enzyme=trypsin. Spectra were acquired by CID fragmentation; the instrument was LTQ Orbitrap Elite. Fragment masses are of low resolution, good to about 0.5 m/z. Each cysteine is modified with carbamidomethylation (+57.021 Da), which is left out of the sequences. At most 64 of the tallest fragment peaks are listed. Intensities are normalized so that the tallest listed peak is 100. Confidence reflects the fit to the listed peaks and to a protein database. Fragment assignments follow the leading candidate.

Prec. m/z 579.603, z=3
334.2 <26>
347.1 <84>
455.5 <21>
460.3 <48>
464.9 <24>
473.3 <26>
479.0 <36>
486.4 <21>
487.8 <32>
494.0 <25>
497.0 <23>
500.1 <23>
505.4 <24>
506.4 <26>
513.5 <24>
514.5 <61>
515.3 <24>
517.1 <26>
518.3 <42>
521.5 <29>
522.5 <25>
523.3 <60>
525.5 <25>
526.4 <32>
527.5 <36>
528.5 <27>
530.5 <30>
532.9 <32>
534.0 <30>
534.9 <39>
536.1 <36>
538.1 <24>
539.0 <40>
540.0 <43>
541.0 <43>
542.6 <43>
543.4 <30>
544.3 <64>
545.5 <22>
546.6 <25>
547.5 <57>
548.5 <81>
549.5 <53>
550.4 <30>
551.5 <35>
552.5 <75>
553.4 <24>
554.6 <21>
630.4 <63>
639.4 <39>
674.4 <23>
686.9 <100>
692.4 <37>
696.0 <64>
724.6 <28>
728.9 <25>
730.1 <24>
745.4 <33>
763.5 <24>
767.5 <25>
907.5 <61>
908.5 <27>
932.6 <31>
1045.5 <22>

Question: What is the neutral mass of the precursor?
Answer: Using (m/z − 1.00728) × 3, the mass is 1735.787 Da.

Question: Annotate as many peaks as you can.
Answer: y3 at 347.1 | y4 at 460.3 | y6 at 692.4 | y7 at 763.5 | y14+++ at 525.5 | b8++ at 487.8 | b9 at 1045.5 | b9++ at 523.3 | b11++ at 639.4 | b12++ at 696.0 | b13++ at 724.6 | y6-H2O at 674.4

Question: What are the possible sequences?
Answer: {"YVTHDQTEAMTLGDR": "confident"}

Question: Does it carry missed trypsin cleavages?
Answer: None were missed.